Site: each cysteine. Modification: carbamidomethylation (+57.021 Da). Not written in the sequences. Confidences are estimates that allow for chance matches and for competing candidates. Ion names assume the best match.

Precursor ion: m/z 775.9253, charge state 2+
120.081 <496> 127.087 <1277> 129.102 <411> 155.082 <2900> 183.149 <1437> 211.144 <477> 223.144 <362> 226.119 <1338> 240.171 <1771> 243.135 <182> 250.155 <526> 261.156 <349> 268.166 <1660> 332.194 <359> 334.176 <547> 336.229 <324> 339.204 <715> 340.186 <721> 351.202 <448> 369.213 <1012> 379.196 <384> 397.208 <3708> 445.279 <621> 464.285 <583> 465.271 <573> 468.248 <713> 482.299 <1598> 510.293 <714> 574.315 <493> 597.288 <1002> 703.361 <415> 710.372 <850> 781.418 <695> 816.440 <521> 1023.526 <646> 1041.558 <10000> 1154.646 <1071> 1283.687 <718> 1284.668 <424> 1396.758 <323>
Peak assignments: y2 261.156, y3 332.194, y4 445.279, y5 574.315, y6 703.361, y7 816.440, y9 1041.558, y10 1154.646, y11 1283.687, y12 1396.758, b2 155.082, b3 268.166, b4 397.208, b5 510.293, y1-H2O 129.102, b3-H2O 250.155, b4-H2O 379.196, a2 127.087, a3 240.171, a4 369.213, a5 482.299, int(PI-CO) 183.149, int(PI) 211.144, int(PQ) 226.119, int(IE) 243.135, int(IPQ) 339.204, int(PIE) 340.186, int(EIPQ) 468.248, int(PQIEE) 597.288, int(PQIEEL) 710.372
Peptide: GPIEIPQIEELANK, secure
Molecular formula: C69H115N17O23
Calculated monoisotopic mass: 1549.8352 Da
Protein's organism: Verticillium dahliae
Measured neutral mass: 1549.836 Da

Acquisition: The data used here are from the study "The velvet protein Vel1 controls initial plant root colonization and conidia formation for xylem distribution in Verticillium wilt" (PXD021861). The sample was obtained from Verticillium dahliae JR2. Sample details: strain: JR2; material: mycelium; medium: potato dextrose medium; time: 72 h growth; extract: GFP-Trap affinity pull-down. Peptides were generated by digestion with trypsin. Instrument of acquisition: Q Exactive HF. Peaks come from MaxQuant's processed lists, in which most multiply charged fragments are given as 1+.